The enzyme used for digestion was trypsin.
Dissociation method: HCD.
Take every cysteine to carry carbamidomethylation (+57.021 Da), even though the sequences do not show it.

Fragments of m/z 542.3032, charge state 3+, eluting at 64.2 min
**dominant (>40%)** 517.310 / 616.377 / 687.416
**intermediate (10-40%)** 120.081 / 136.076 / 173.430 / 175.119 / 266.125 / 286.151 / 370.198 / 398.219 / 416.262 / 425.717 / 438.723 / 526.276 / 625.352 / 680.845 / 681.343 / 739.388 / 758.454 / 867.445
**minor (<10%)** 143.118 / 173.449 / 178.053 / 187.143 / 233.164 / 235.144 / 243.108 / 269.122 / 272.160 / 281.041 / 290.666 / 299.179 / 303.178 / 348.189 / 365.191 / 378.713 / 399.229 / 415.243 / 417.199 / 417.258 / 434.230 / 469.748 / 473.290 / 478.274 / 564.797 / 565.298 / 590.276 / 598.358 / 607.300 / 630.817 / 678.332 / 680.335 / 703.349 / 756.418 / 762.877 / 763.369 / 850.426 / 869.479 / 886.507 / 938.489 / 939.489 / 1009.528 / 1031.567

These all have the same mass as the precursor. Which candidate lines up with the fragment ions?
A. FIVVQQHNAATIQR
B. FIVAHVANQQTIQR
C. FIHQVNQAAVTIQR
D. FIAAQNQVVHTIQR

FIHQVNQAAVTIQR (C). How many b and y ions match? 4 for A, 4 for B, 18 for C and 4 for D.

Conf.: firm, 99%
Annotation: 120.08 -> immonium F; 175.12 -> y1; 233.16 -> a2; 243.11 -> int(NQ); 266.13 -> int(HQ); 272.16 -> int(AVT); 286.15 -> y2-NH3; 303.18 -> y2; 365.19 -> int(HQV); 370.20 -> b6²⁺; 398.22 -> b3; 399.23 -> y3-NH3; 416.26 -> y3; 425.72 -> b7-NH3²⁺; 434.23 -> b7²⁺; 469.75 -> b8²⁺; 478.27 -> int(IHQV); 517.31 -> y4; 526.28 -> b4; 598.36 -> y5-H2O; 616.38 -> y5; 625.35 -> b5; 687.42 -> y6; 739.39 -> b6; 758.45 -> y7; 850.43 -> b7-NH3; 867.45 -> b7; 869.48 -> y8-NH3; 886.51 -> y8; 938.49 -> b8; 939.49 -> b8 iso1; 1009.53 -> b9